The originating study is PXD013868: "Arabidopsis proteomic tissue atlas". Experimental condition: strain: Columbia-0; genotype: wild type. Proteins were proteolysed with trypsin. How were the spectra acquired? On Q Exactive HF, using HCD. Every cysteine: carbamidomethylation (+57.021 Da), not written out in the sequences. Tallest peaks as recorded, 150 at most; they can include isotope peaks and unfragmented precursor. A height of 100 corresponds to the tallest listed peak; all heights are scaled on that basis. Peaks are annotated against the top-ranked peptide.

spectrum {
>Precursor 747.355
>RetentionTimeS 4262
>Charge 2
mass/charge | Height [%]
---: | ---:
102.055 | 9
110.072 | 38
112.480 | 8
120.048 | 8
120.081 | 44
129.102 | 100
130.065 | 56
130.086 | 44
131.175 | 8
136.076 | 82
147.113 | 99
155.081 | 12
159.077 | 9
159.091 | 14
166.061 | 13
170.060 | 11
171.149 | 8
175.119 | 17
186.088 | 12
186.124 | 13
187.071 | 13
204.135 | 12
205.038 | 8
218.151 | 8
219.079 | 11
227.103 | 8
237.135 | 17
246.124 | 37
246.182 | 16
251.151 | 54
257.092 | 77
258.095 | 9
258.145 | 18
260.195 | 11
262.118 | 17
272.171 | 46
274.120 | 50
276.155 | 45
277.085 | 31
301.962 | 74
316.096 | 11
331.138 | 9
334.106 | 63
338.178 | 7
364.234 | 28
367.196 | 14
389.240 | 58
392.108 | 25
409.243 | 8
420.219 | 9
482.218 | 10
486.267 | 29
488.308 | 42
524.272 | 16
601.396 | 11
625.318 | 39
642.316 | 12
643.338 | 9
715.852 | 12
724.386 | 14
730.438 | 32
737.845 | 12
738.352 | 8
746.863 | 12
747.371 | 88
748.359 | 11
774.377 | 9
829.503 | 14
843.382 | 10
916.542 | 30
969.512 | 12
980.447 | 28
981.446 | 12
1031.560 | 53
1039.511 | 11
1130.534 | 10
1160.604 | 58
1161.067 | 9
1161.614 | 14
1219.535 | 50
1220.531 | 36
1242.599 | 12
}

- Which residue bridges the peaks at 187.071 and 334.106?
  Here the gap is 147.035, a match for methionine (M) with oxidation with its residue mass of 147.035.

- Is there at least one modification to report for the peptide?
  The answer is yes: oxidation on M3.

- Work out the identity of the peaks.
  147.113 = y1+ +K, 276.155 = y2+ +E, 389.240 = y3+ +I, 488.308 = y4+ +V, 601.396 = y5+ +I, 730.438 = y6+ +E, 829.503 = y7+ +V, 916.542 = y8+ +S, 1031.560 = y9+ +D, 1160.604 = y10+ +E, 187.071 = b2+ +DA, 334.106 = b3+ +M[+15.9949], 129.102 = y1-H2O+, 130.086 = y1-NH3+, 258.145 = y2-H2O+, 316.096 = b3-H2O+, 159.077 = a2+, 102.055 = immonium E, 1161.614 = y10+ iso1

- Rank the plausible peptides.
  #1 DAM[+15.9949]EDSVEIVIEK (high, 99%)

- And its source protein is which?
  CLIP-associated protein (CLASP, Q8RWY6), residues 1284 to 1296; number of other genes with the same peptide: 2.

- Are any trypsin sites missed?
  No.

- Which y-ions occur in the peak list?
  y1, y2, y3, y4, y5, y6, y7, y8, y9 and y10.